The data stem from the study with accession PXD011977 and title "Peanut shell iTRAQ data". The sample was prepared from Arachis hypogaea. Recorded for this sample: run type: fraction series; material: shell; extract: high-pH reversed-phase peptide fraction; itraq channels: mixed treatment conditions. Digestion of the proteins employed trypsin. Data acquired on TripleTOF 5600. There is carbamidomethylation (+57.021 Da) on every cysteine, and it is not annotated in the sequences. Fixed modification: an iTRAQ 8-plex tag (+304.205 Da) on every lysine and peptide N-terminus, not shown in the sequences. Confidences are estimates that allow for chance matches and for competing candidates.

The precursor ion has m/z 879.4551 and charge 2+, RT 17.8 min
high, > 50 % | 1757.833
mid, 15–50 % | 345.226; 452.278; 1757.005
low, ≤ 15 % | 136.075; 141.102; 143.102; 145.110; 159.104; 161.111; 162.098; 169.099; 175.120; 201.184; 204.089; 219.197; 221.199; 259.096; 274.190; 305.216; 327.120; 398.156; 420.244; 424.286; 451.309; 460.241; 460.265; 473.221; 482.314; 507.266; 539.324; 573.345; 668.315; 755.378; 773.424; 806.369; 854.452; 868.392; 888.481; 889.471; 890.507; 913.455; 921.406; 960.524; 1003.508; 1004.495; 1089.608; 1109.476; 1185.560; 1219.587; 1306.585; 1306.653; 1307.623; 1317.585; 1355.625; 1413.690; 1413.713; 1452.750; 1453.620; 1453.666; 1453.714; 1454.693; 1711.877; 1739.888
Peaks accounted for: 175.120 y1 +R, 274.190 y2 +V, 345.226 y3 +A, 573.345 y5 +LN(+0.98), 773.424 y7 +AE, 1003.508 y9 +TE, 1219.587 y11 +TD, 452.278 b1 +F, 539.324 b2 +S, 755.378 b4 +TD, 1185.560 b8, 1413.690 b10 +LN(+0.98), 424.286 a1, 305.216 cleaved tag
Peptide call: FSTDTEAELN(+0.98)AVR (99%)
Modifications: deamidation on N10 | Monoisotopic mass: 1756.8786 Da | Share of listed intensity explained: 27% | Bonds covered: 8 of 12 | Neutral mass: 1756.896 Da | Order not shown by the fragments: T3-D4, T5-E6, A7-E8, L9-N10